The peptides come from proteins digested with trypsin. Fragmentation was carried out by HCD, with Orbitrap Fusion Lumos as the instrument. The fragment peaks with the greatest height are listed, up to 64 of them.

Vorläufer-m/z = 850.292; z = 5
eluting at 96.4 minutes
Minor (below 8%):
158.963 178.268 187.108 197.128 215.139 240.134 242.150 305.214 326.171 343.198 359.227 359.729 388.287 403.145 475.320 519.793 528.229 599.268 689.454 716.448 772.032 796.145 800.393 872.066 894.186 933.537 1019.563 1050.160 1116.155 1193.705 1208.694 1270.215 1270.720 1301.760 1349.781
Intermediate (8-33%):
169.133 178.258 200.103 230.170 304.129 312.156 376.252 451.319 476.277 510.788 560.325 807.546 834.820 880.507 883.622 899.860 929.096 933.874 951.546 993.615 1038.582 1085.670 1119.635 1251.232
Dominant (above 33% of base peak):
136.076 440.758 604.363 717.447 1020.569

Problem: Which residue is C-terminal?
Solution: K, that is, lysine.

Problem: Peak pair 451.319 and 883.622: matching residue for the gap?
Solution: For a gap of 432.303, the match is lysine (K) with a TMTpro tag, with residue mass 432.302.

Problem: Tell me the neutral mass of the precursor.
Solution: 4246.424 Da, from (m/z − 1.00728) × 5.

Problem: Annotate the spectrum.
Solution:
451.32	y1
883.62	y2
772.03	y5^2+
807.55	y6^2+
872.07	y7^2+
929.10	y8^2+
993.62	y9^2+
1050.16	y10^2+
1085.67	y11^2+
1193.71	y13^2+
796.15	y13^3+
1251.23	y14^2+
899.86	y16^3+
933.54	y17^3+
376.25	b1
475.32	b2
604.36	b3
717.45	b4
880.51	b5
951.55	b6
1038.58	b7
1208.69	b9
1020.57	b7-H2O
1119.64	b8-H2O
689.45	a4
169.13	PV-CO internal
187.11	SV internal
197.13	PV internal
200.10	AQ internal
215.14	LT internal
242.15	QL internal
312.16	PVD internal
343.20	QLT internal
403.15	DSEA internal
528.23	PVDSE internal
599.27	PVDSEA internal
136.08	immonium Y
305.21	intact tag
933.87	y17^3+ 13C

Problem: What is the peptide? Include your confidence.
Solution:
1. [+304.2071]-AVEIYASVAQLTPVDSEALENEANK[+304.2071]IK[+304.2071]K[+304.2071] [99%]

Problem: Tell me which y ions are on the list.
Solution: y1, y2, y5, y6, y7, y8, y9, y10, y11, y13, y14, y16 and y17.

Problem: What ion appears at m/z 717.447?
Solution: The peak at m/z 717.447 is assigned to b4, which represents the first 4 residues (AVEI), charge 1+.

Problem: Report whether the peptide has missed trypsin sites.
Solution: The number of missed sites is 2: after K25 and K27.

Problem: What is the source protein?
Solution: Laminin subunit gamma-1 (Lamc1, P02468), residues 1262 to 1289.